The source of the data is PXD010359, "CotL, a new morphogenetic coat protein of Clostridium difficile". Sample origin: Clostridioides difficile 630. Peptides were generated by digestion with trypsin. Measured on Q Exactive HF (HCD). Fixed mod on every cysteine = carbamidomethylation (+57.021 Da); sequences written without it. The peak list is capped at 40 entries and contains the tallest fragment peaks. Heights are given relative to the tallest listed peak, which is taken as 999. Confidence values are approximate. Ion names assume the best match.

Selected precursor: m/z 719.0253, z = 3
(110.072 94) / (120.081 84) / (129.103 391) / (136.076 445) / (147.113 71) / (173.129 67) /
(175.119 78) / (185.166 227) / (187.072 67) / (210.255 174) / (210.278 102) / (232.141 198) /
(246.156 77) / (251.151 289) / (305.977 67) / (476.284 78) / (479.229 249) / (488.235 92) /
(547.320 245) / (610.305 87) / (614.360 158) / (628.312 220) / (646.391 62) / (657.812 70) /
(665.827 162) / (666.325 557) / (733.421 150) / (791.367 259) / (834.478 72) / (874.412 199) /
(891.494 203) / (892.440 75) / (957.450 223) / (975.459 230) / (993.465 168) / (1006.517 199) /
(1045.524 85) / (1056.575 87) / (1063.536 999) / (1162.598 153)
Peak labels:
m/z 147.113: y1 +K
m/z 476.284: y4 +NSK
m/z 547.320: y5 +A
m/z 646.391: y6 +V
m/z 733.421: y7 +S
m/z 834.478: y8 +T
m/z 891.494: y9 +G
m/z 1006.517: y10 +N(deam)
m/z 1063.536: y11 +G
m/z 1162.598: y12 +V
m/z 251.151: b2 +LH
m/z 628.312: b5 +ETF
m/z 791.367: b6 +Y
m/z 993.465: b8 +TT
m/z 129.103: y1-H2O
m/z 1045.524: y11-H2O
m/z 610.305: b5-H2O
m/z 874.412: b7-H2O
m/z 975.459: b8-H2O
m/z 488.235: b8-H2O 2+
m/z 110.072: immonium H
m/z 120.081: immonium F
m/z 136.076: immonium Y
Candidate sequences: {"LHETFYTTVGN(deam)GTSVANSKK": "confident, 99%"}
Modifications: deamidation on N11 | Chemical formula: C94H147N25O33 | Intensity explained: 65% | Source protein: Glycine reductase complex component B gamma subunit (Selenocysteine) (grdB, Q185M3) | Order not shown by the fragments: L1-H2, E3-F5, N17-K19